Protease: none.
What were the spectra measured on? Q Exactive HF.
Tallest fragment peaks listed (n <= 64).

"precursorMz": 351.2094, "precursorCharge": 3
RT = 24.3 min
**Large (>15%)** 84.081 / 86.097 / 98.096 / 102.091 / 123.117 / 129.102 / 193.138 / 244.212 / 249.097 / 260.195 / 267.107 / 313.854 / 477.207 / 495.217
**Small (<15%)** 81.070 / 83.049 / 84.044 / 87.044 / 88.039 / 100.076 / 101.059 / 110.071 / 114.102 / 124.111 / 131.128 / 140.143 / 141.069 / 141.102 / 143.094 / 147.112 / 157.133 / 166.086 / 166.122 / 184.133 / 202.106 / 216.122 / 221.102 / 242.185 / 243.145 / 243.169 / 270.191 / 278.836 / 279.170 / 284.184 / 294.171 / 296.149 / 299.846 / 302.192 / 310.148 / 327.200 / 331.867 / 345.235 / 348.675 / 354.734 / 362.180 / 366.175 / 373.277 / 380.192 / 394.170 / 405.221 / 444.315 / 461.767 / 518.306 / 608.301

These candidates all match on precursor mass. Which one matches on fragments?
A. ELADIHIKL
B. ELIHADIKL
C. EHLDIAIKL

C
How many b and y ions match? 2 for A, 2 for B and 7 for C.

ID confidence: near certain
Peak annotations: 84.04: immonium E-H2O, 84.08: immonium K-NH3, 86.10: immonium L/I, 88.04: immonium D, 110.07: immonium H, 242.19: y2-H2O, 243.17: y2-NH3, 249.10: b2-H2O, 260.20: y2, 267.11: b2, 362.18: b3-H2O, 366.18: int(HLD), 373.28: y3, 380.19: b3, 444.32: y4, 477.21: b4-H2O, 495.22: b4, 608.30: b5